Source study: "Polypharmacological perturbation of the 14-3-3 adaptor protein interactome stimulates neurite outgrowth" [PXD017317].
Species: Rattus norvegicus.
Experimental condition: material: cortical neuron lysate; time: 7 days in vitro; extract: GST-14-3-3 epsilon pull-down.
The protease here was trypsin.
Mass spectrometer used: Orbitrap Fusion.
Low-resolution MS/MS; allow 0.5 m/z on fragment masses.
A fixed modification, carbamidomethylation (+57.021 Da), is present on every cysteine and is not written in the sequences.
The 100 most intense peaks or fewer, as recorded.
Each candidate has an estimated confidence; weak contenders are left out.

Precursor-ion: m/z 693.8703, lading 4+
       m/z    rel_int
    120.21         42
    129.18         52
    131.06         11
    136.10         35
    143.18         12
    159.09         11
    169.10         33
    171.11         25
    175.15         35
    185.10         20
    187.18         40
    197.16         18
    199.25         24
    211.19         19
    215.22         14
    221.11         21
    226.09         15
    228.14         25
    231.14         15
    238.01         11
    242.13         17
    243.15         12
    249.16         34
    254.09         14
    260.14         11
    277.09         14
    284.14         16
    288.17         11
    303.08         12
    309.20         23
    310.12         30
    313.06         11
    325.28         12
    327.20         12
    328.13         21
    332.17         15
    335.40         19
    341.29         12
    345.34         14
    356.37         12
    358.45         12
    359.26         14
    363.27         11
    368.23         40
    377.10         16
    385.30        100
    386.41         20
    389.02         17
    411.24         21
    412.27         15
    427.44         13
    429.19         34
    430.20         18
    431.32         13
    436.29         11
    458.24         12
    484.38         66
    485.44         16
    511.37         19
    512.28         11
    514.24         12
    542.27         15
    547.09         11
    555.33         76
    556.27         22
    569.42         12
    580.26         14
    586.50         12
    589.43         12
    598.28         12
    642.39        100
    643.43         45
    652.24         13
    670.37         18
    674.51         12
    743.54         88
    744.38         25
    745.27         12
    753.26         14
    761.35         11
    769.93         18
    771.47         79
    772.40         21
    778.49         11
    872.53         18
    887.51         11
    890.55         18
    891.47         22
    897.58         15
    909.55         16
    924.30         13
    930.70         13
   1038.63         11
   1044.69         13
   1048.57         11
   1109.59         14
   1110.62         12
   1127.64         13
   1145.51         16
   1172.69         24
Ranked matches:
1. PTETLQTGSMVKPVSPAGTFTSAVPLR - 0.99
Elemental formula: C122H202N32O39S
Calculated monoisotopic mass: 2771.4528 Da
Matched intensity: 47%
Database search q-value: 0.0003
Source protein: Protein FAM110B (Fam110b, Q5BJX5)
Location: 2-28
Neutral mass: 2771.452 Da
Residues whose order the peaks leave open: P1-T2, G8-A17
What each peak is:
175.15	y1
288.17	y2
385.30	y3
484.38	y4
555.33	y5
642.39	y6
743.54	y7
890.55	y8
1048.57	y10
1172.69	y23^2+
199.25	b2
328.13	b3
429.19	b4
542.27	b5
670.37	b6
771.47	b7
891.47	b18^2+
1109.59	b22^2+
872.53	y8-H2O
411.24	b4-H2O
171.11	a2
1145.51	b11 or b23^2+
120.21	immonium F
386.41	y3 M+1
485.44	y4 M+1
556.27	y5 M+1
643.43	y6 M+1
744.38	y7 M+1
772.40	b7 M+1